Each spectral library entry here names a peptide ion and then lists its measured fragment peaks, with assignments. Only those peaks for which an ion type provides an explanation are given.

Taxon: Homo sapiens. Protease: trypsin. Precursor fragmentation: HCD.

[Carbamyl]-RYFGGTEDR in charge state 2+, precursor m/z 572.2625
84.045 6 imm E-H2O
88.040 3 imm D
102.055 10 imm E
112.087 20 imm R-NH3
120.081 16 imm F
136.076 19 imm Y
157.108 6 y1-H2O
158.092 18 y1-NH3
175.119 100 y1
200.114 18 b1
213.087 3 internal TE-H2O
231.097 3 internal TE
273.119 10 y2-NH3
290.145 41 y2
346.152 7 b2-NH3
563.749 68 p-NH3²⁺
577.258 8 y5
624.290 4 b5
634.278 33 y6
725.346 4 b6
781.346 16 y7
826.384 5 a7
837.350 7 b7-NH3
854.383 7 b7
926.390 9 y8-H2O
944.407 14 y8
952.381 10 b8-NH3
969.410 6 b8
Match probability: 99%

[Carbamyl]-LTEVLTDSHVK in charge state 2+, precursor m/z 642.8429
102.055 15 imm E
110.072 26 imm H
129.102 100 a1
130.086 17 y1-NH3
147.113 31 y1
157.097 66 b1
187.144 14 internal LT-CO
197.128 28 internal LT-H2O
203.102 15 internal TE-CO
213.086 16 internal TE-H2O
215.139 16 internal LT
225.098 8 internal SH
231.097 39 internal TE
237.135 10 internal HV
240.134 66 b2-H2O
246.181 8 y2
258.144 34 b2
312.155 7 internal TEV-H2O
324.167 8 internal SHV
330.166 13 internal TEV
369.176 73 b3-H2O
383.238 13 y3
387.187 35 b3
441.169 13 internal TDSH
470.272 32 y4
486.254 11 b4
585.301 14 y5
686.345 44 y6
799.428 59 y7
898.497 35 y8
1027.540 17 y9
1128.578 9 y10
Match probability: 99%

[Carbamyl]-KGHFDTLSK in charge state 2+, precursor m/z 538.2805
101.108 4 imm K
110.072 49 imm H
120.081 10 imm F
129.103 76 y1-H2O
130.087 37 y1-NH3
144.113 6 a1
147.113 61 y1
195.088 8 internal GH
212.103 6 b2-NH3
216.135 24 y2-H2O
234.145 81 y2
285.135 5 internal HF
347.229 7 y3
349.162 17 b3-NH3
366.189 6 b3
400.163 4 internal HFD
415.214 5 y7-H2O²⁺
424.220 74 y7²⁺
443.725 6 y8-H2O²⁺
448.277 25 y4
452.730 32 y8²⁺
529.768 100 p-NH3²⁺
563.305 17 y5
611.258 8 b5-NH3
628.285 4 b5
710.373 45 y6
712.307 9 b6-NH3
729.332 7 b6
824.403 8 b7-H2O
825.394 9 b7-NH3
842.417 5 b7
847.432 16 y7
886.443 14 y8-H2O
904.455 28 y8
912.423 6 b8-NH3
Match probability: 99%

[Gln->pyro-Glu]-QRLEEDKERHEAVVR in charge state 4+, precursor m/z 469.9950
158.092 21 y1-NH3
175.119 100 y1
268.141 33 b2
274.187 42 y2
373.256 41 y3
375.215 45 y9³⁺
381.225 25 b3
413.558 35 y10³⁺
433.750 41 y7²⁺
444.292 77 y4
465.493 37 p-H2O⁴⁺
465.742 53 p-NH3⁴⁺
482.272 20 a4
489.271 17 y8-H2O²⁺
498.271 93 y8²⁺
510.266 62 b4
562.318 54 y9²⁺
573.335 34 y5
584.296 17 b9²⁺
611.317 30 y10-NH3²⁺
619.833 51 y10²⁺
639.311 42 b5
652.820 23 b10²⁺
754.334 54 b6
Match probability: 99%